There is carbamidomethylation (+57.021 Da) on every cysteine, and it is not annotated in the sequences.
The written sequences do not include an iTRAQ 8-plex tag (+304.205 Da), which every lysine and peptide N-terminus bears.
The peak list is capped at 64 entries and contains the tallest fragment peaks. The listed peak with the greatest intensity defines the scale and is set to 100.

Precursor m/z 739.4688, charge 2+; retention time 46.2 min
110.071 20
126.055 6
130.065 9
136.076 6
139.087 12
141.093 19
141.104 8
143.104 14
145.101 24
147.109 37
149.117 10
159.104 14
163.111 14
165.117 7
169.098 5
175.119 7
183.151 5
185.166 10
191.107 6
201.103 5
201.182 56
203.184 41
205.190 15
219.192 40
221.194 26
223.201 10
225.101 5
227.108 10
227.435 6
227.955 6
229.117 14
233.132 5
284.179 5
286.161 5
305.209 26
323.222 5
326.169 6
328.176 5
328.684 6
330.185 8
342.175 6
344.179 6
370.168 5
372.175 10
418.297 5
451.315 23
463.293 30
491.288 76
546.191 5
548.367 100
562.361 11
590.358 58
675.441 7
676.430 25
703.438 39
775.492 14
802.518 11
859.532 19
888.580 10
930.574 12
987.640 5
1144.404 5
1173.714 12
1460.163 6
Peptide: WVLVGAPK (near certain)
Modified residues: only the fixed ones
Explained intensity: 45%
Backbone bonds with an ion: 7 of 7
Order taken from the database: none
Fragment matches:
y2 548.367
b1 491.288
b2 590.358
b3 703.438
a1 463.293
whole tag 305.209
y4 676.430
y1 451.315
b5 859.532
y5 775.492
b6 930.574
a2 562.361
b4 802.518
y6 888.580
a3 675.441
y7 987.640
int. AP 169.098

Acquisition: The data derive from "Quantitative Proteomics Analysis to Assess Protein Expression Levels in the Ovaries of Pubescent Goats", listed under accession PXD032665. The material is from Capra hircus. Conditions of this sample: strain: Anhui white goat; material: ovary; itraq mix: prepubertal and pubertal ovaries. Enzyme: trypsin. The spectra were recorded on Q Exactive HF.